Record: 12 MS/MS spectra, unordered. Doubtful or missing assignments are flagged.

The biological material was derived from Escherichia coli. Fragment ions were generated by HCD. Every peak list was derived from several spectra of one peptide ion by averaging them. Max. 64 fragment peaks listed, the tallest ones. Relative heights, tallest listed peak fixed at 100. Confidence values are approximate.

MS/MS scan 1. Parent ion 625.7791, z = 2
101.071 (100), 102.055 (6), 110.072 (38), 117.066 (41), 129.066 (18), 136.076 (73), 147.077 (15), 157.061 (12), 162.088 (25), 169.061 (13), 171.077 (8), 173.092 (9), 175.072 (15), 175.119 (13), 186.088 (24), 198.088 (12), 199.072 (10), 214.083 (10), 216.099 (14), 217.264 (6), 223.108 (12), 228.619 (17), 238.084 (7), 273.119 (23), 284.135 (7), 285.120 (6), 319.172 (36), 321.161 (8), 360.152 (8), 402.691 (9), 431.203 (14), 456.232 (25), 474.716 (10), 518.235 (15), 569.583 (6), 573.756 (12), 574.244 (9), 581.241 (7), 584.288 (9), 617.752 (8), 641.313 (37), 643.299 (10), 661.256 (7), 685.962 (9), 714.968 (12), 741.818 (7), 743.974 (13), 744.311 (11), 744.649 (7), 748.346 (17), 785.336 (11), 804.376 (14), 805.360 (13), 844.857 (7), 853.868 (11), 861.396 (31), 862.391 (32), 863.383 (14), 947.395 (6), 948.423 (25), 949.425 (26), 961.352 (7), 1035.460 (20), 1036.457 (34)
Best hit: SQSSGYGQHGSR
Estimated confidence: 99%
PTMs: none; Monoisotopic mass: 1249.5436 Da; Cleavages seen: 9 of 11
Peak annotations: 101.071 is immonium Q, 110.072 is immonium H, 136.076 is immonium Y, 175.119 is y1, 198.088 is b2-H2O, 199.072 is b2-NH3, 216.099 is b2, 285.120 is b3-H2O, 319.172 is y3, 321.161 is y6 2+, 360.152 is internal QSSG, 402.691 is y7 2+, 431.203 is y8 2+, 456.232 is y4, 474.716 is y9 2+, 518.235 is y10 2+, 573.756 is y11-NH3 2+, 584.288 is y5, 641.313 is y6, 804.376 is y7, 861.396 is y8, 862.391 is y8 13C, 863.383 is y8 13C2, 948.423 is y9, 949.425 is y9 13C, 1035.460 is y10

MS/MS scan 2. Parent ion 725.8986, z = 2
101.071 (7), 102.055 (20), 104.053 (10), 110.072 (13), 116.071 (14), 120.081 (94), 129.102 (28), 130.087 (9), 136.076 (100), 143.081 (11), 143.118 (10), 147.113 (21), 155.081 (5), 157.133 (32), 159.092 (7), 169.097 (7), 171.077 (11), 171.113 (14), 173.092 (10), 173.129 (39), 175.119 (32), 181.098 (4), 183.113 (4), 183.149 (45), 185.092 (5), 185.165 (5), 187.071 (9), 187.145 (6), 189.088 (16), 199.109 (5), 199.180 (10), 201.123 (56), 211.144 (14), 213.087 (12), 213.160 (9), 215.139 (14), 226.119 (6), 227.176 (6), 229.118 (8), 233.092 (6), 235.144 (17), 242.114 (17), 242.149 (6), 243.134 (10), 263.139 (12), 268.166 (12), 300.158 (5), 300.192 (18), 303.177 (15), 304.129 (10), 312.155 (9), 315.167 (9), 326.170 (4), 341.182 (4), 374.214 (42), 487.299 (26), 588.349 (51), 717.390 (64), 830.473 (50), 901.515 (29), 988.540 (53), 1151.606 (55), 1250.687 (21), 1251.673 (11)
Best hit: SIVYSALETLAQR
Estimated confidence: 99%
PTMs: none; Monoisotopic mass: 1449.7827 Da; Cleavages seen: 11 of 12; Source protein: Small ribosomal subunit protein uS7 (rpsG, P02359)
Peak annotations: 101.071 is immonium Q, 102.055 is immonium E, 136.076 is immonium Y, 173.129 is a2, 175.119 is y1, 183.113 is b2-H2O, 185.165 is internal IV-CO, 187.145 is internal TL-CO, 201.123 is b2, 213.160 is internal IV, 215.139 is internal TL, 235.144 is internal VY-CO, 243.134 is internal LE, 263.139 is internal VY, 300.192 is b3, 303.177 is y2, 374.214 is y3, 487.299 is y4, 588.349 is y5, 717.390 is y6, 830.473 is y7, 901.515 is y8, 988.540 is y9, 1151.606 is y10

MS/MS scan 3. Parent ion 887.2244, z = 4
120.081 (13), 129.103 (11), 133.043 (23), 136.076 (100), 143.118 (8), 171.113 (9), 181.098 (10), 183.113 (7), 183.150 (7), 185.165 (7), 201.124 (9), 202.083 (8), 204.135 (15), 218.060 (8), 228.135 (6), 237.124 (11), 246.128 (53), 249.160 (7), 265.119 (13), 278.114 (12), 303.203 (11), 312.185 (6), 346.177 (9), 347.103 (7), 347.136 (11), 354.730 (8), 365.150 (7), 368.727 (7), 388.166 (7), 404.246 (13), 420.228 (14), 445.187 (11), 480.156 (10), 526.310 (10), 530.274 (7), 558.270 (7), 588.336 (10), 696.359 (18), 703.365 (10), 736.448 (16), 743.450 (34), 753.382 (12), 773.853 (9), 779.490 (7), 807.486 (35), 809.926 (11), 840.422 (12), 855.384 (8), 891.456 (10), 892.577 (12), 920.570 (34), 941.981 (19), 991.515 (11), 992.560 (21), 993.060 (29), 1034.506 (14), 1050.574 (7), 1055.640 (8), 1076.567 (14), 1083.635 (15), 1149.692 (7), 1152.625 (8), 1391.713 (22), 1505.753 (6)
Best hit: RLAQGPIALYC[Carbamidomethyl]GFDPTADSLHLGHLVPLLC[Carbamidomethyl]LK
Estimated confidence: 90%
PTMs: carbamidomethylation on C11 and carbamidomethylation on C30; Monoisotopic mass: 3544.8687 Da; Cleavages seen: 10 of 31; Source protein: Tyrosine--tRNA ligase (tyrS, P0AGJ9)
Peak annotations: 120.081 is immonium F, 129.103 is y1-H2O, 133.043 is immonium C(cam), 136.076 is immonium Y, 312.185 is b6 2+, 368.727 is b7 2+, 404.246 is b8 2+, 420.228 is y3, 480.156 is internal C[Carbamidomethyl]GFD, 526.310 is b5, 736.448 is b7, 743.450 is y6, 779.490 is a8, 807.486 is b8, 892.577 is a9, 920.570 is b9, 992.560 is y18 2+, 993.060 is y18 2+ 13C, 1055.640 is a10, 1083.635 is b10, 1149.692 is y10

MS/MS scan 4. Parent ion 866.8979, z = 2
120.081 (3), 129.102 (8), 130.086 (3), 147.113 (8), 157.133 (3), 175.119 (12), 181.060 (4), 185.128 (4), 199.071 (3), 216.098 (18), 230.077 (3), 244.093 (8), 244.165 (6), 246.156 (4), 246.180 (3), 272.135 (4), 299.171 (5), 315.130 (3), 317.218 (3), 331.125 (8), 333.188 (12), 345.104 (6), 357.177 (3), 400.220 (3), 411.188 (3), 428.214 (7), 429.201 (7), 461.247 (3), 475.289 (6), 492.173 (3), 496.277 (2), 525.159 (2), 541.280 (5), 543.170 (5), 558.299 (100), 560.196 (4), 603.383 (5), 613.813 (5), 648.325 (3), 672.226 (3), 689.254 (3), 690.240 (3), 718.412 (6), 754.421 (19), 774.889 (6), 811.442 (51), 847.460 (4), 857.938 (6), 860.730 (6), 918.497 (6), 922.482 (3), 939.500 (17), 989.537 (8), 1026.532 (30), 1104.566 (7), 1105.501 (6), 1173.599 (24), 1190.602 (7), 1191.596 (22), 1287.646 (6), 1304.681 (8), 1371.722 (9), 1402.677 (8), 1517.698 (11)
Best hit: SQDN[Deamidated]NFSQGPVPQSAR
Estimated confidence: 95%
Next best: SQDNN[Deamidated]FSQGPVPQSAR (5%)
The doubt is over which residue is modified.
PTMs: deamidation on N4; Monoisotopic mass: 1731.7812 Da; Cleavages seen: 13 of 15; Source protein: Cytosine permease (codB, P0AA82)
Peak annotations (first sequence): 120.081 is immonium F, 175.119 is y1, 199.071 is b2-NH3, 216.098 is b2, 230.077 is internal N[Deamidated]N, 244.093 is internal QD, 246.156 is y2, 331.125 is b3, 333.188 is y3, 345.104 is internal DN[Deamidated]N, 461.247 is y4, 492.173 is internal DN[Deamidated]NF, 543.170 is b5-NH3, 558.299 is y5, 560.196 is b5, 689.254 is b6-H2O, 690.240 is b6-NH3, 754.421 is y7, 811.442 is y8, 922.482 is y9-NH3, 939.500 is y9, 1026.532 is y10, 1173.599 is y11, 1287.646 is y12, 1402.677 is y13, 1517.698 is y14

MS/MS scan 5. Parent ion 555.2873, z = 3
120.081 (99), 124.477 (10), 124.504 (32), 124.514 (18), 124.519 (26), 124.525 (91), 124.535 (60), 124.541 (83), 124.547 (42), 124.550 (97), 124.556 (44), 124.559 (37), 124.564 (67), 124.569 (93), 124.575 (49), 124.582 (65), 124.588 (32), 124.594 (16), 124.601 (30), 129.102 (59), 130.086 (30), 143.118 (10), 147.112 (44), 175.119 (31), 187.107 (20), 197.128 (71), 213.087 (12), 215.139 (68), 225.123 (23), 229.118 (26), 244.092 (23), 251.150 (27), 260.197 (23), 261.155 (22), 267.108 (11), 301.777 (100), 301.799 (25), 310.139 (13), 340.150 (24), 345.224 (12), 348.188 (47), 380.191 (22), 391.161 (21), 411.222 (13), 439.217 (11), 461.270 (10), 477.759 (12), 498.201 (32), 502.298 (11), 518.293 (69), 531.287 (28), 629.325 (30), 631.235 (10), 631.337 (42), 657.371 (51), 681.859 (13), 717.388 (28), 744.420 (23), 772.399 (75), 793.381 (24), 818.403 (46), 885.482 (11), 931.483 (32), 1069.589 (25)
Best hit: SALVC[Carbamidomethyl]AGVIDFADAVR
Estimated confidence: 90%
PTMs: carbamidomethylation on C5; Monoisotopic mass: 1662.8399 Da; Cleavages seen: 4 of 15; Source protein: Malonyl CoA-acyl carrier protein transacylase (fabD, P0AAI9)
Peak annotations: 120.081 is immonium F, 175.119 is y1, 345.224 is y3, 531.287 is y5, 793.381 is y7

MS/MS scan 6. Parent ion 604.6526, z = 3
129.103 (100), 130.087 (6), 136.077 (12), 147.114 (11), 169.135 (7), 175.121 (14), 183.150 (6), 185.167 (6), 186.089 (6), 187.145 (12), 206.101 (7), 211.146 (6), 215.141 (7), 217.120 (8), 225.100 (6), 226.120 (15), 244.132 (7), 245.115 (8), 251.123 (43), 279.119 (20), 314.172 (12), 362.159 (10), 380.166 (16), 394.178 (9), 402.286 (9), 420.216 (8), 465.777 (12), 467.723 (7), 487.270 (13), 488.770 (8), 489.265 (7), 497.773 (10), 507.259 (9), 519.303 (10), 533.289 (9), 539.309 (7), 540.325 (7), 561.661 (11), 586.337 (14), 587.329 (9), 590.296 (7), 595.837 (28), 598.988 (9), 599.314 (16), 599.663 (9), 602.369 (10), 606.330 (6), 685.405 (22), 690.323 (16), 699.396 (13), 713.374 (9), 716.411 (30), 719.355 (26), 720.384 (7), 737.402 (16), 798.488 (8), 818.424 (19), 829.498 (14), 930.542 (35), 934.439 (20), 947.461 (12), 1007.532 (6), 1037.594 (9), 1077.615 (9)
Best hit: RPAPISDKEVDAIMNR
Estimated confidence: 90%
PTMs: none; Monoisotopic mass: 1810.9360 Da; Cleavages seen: 6 of 15; Source protein: Transcription termination/antitermination protein NusG (nusG, P0AFG0)
Peak annotations: 175.121 is y1, 488.770 is b9-H2O 2+, 489.265 is b9-NH3 2+, 497.773 is b9 2+, 533.289 is y4, 598.988 is p-NH3 3+, 599.314 is p-NH3 3+ 13C, 719.355 is y6, 720.384 is b7-NH3, 737.402 is b7, 818.424 is y7, 947.461 is y8

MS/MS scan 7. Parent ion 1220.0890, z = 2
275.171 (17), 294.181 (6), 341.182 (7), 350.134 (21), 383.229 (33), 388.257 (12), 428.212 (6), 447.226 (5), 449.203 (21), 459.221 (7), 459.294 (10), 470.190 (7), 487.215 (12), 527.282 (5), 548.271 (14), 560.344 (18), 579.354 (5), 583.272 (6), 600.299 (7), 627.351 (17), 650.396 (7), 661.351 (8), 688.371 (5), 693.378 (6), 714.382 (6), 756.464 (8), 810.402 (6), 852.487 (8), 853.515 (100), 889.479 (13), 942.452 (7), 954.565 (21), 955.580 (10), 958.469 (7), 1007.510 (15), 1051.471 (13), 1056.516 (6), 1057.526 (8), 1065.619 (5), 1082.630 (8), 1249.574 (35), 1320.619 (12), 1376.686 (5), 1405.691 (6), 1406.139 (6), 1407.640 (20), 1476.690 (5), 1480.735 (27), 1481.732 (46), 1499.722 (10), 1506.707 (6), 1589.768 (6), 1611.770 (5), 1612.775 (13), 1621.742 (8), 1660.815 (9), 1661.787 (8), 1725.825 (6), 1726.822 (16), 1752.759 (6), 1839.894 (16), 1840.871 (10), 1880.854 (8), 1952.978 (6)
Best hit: SGDNIILNMPN[Deamidated]NVTFDSSSATLK
Estimated confidence: 50%
Next best: SGDNIILNMPNN[Deamidated]VTFDSSSATLK (40%)
The doubt is over which residue is modified.
Source protein: Probable lipoprotein YiaD (yiaD, P37665)
Peak annotations (first sequence): 459.221 is a5, 470.190 is b5-NH3, 487.215 is b5, 583.272 is b6-NH3, 600.299 is b6, 693.378 is y7, 810.402 is b8-NH3, 958.469 is b9, 1056.516 is y10, 1057.526 is y10 13C, 1481.732 is y14, 1612.775 is y15, 1726.822 is y16, 1839.894 is y17, 1840.871 is y17 13C, 1952.978 is y18

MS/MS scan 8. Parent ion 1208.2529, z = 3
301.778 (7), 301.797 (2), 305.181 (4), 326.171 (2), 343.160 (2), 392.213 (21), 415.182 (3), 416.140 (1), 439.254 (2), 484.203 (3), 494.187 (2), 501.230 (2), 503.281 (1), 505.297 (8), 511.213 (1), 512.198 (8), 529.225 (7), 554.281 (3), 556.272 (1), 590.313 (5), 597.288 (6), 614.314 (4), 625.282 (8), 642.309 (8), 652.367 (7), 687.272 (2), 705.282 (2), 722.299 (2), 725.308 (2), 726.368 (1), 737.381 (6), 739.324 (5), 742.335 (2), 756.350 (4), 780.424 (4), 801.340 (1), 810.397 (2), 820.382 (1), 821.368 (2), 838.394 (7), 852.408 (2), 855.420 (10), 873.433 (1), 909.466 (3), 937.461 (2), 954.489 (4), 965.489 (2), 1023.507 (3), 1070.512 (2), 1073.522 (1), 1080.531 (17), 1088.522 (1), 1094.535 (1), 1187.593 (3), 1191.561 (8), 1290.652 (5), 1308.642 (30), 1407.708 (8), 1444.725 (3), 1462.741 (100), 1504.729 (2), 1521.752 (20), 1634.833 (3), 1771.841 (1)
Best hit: SAAHC[Carbamidomethyl]YKSGIQVRLGEDN[Deamidated]IN[Deamidated]VVEGNEQFISASK
Estimated confidence: 80%
Next best: SAAHC[Carbamidomethyl]YKSGIQ[Deamidated]VRLGEDN[Deamidated]INVVEGNEQFISASK (5%); another sequence or form (15%)
The doubt is over which residue is modified.
Peak annotations (first sequence): 305.181 is y3, 392.213 is y4, 415.182 is internal LGED, 505.297 is y5, 652.367 is y6, 780.424 is y7, 801.340 is b7-NH3, 909.466 is y8, 1023.507 is y9, 1080.531 is y10, 1191.561 is y11-H2O, 1308.642 is y12, 1407.708 is y13, 1504.729 is y14-H2O

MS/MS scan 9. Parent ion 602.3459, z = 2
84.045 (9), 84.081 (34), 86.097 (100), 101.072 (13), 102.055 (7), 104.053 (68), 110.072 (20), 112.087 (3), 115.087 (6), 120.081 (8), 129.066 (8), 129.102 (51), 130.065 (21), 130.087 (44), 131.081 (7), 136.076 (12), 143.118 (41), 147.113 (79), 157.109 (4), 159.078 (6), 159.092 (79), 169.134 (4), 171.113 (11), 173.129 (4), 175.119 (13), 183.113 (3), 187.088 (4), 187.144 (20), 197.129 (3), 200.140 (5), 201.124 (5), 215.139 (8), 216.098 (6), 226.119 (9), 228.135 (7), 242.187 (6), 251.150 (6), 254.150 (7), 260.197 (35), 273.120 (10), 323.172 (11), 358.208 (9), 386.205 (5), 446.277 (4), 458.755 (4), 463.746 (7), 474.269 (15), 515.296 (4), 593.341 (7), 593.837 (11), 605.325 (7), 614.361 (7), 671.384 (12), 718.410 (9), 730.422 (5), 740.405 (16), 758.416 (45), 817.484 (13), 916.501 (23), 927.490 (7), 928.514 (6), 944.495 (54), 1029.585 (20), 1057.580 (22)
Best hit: RVTASVGSWIK
Estimated confidence: 99%
PTMs: none; Monoisotopic mass: 1202.6772 Da; Cleavages seen: 6 of 10; Source protein: Cell division protein FtsA (ftsA, P0ABH0)
Peak annotations: 84.081 is immonium K-NH3, 86.097 is immonium L/I, 112.087 is immonium R-NH3, 129.102 is y1-H2O, 130.087 is y1-NH3, 131.081 is internal AS-CO, 147.113 is y1, 159.078 is internal AS, 159.092 is immonium W, 173.129 is internal VT-CO, 183.113 is internal VT-H2O, 201.124 is internal VT, 242.187 is y2-H2O, 260.197 is y2, 446.277 is y3, 463.746 is b9-H2O 2+, 515.296 is b5, 593.341 is p-H2O 2+, 593.837 is p-NH3 2+, 614.361 is b6, 671.384 is b7, 730.422 is a8, 740.405 is b8-H2O, 758.416 is b8, 916.501 is a9, 944.495 is b9, 1029.585 is a10, 1057.580 is b10

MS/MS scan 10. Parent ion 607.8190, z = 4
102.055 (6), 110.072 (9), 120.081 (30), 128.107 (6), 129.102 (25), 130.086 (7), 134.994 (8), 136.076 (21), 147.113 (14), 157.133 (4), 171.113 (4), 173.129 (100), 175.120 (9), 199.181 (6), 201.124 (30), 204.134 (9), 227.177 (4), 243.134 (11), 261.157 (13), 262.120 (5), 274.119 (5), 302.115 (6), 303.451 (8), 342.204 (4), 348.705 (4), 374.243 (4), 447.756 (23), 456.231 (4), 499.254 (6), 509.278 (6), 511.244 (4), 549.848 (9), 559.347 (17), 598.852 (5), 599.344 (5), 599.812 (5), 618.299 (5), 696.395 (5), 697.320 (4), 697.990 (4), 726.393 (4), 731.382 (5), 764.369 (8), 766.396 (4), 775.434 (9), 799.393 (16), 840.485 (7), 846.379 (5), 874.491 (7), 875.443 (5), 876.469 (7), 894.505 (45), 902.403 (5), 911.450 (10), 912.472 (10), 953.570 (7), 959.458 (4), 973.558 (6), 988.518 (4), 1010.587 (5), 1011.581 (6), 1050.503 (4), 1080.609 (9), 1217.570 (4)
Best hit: SLADVNVKC[Carbamidomethyl]DFVSVPTHPTITK
Estimated confidence: 90%
PTMs: carbamidomethylation on C9; Monoisotopic mass: 2427.2468 Da; Cleavages seen: 6 of 21; Source protein: Bifunctional protein HldE (hldE, P76658)
Peak annotations: 110.072 is immonium H, 120.081 is immonium F, 129.102 is y1-H2O, 130.086 is y1-NH3, 147.113 is y1, 173.129 is a2, 201.124 is b2, 348.705 is y6 2+, 447.756 is y8 2+, 559.347 is y5, 894.505 is y8, 1080.609 is y10

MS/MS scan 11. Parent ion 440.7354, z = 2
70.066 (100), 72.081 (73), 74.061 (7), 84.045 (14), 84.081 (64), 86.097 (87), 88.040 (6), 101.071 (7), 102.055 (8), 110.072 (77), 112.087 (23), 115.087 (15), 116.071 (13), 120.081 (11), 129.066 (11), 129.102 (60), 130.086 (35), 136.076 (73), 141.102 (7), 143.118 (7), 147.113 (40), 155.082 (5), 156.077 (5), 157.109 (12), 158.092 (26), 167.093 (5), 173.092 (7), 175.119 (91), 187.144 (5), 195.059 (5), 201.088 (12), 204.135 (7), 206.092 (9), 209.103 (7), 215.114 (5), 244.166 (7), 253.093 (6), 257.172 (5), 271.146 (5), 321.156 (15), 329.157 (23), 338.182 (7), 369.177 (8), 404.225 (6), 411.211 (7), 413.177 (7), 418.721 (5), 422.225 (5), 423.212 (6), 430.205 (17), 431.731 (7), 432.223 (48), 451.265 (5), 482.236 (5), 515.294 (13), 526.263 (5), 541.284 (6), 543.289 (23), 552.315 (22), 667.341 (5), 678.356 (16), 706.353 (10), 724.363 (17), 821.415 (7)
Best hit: RGDTLYR
Estimated confidence: 99%
PTMs: none; Monoisotopic mass: 879.4563 Da; Cleavages seen: 6 of 6; Source protein: Uncharacterized lipoprotein YgeR (ygeR, Q46798)
Peak annotations: 74.061 is immonium T, 86.097 is immonium L/I, 88.040 is immonium D, 112.087 is immonium R-NH3, 136.076 is immonium Y, 157.109 is y1-H2O, 158.092 is y1-NH3, 175.119 is y1, 321.156 is y2-NH3, 329.157 is b3, 338.182 is y2, 413.177 is b4-NH3, 430.205 is b4, 431.731 is p-H2O 2+, 432.223 is p-NH3 2+, 451.265 is y3, 515.294 is a5, 526.263 is b5-NH3, 543.289 is b5, 552.315 is y4, 667.341 is y5, 678.356 is a6, 706.353 is b6, 724.363 is y6

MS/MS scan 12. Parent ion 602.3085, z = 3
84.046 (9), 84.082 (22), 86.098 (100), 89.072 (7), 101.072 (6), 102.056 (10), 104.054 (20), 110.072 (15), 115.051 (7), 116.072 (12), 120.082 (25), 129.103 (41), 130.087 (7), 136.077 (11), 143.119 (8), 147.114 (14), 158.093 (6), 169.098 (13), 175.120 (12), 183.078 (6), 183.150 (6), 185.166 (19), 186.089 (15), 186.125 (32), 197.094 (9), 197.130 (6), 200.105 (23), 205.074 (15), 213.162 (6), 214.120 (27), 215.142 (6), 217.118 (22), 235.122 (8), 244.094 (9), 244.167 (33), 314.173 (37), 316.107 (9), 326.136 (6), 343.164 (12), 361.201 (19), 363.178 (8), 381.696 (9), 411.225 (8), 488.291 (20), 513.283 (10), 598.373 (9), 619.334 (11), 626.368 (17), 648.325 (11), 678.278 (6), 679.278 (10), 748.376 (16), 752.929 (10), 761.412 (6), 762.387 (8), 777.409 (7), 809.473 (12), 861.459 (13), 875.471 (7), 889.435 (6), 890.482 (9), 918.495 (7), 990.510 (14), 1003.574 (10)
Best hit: RGELGIMGTELN[Deamidated]SDLAK
Estimated confidence: 90%
PTMs: deamidation on N12; Monoisotopic mass: 1803.9037 Da; Cleavages seen: 5 of 16
Peak annotations: 84.046 is immonium E-H2O, 84.082 is immonium K-NH3, 86.098 is immonium L/I, 102.056 is immonium E, 104.054 is immonium M, 129.103 is y1-H2O, 130.087 is y1-NH3, 147.114 is y1, 513.283 is b5, 598.373 is a6, 626.368 is b6, 648.325 is y6, 761.412 is y7